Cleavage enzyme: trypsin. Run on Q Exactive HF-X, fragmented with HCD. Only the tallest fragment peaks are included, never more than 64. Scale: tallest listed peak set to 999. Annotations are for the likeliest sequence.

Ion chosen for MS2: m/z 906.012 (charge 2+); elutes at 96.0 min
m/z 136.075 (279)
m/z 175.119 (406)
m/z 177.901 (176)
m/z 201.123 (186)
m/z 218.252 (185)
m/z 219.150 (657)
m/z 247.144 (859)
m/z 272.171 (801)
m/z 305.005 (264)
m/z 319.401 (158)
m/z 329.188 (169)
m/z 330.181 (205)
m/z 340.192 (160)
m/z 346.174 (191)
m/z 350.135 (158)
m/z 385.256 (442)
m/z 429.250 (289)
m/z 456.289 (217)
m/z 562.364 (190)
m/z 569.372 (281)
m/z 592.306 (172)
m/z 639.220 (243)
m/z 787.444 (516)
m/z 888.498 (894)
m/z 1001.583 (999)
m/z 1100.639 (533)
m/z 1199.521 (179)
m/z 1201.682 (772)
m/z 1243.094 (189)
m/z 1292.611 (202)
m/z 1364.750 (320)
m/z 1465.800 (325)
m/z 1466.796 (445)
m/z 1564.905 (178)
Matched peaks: 175.12 -> y1 +R, 272.17 -> y2 +P, 385.26 -> y3 +L, 456.29 -> y4 +A, 569.37 -> y5 +I, 787.44 -> y7 +SM, 888.50 -> y8 +T, 1001.58 -> y9 +L, 1100.64 -> y10 +V, 1201.68 -> y11 +T, 1364.75 -> y12 +Y, 1465.80 -> y13 +T, 1564.91 -> y14 +V, 247.14 -> b2 +VF, 429.25 -> b4-H2O, 592.31 -> b5-H2O, 219.15 -> a2, 201.12 -> internal VT, 136.08 -> imm. Y, 1466.80 -> y13 13C
Best candidate: VFVTYTVLTSMIALPR
Posterior probability: 0.99
Alternatives: none in contention
Explained intensity: 78%
Cleavages seen: 13 of 15
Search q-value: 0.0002
Measured neutral mass: 1810.009 Da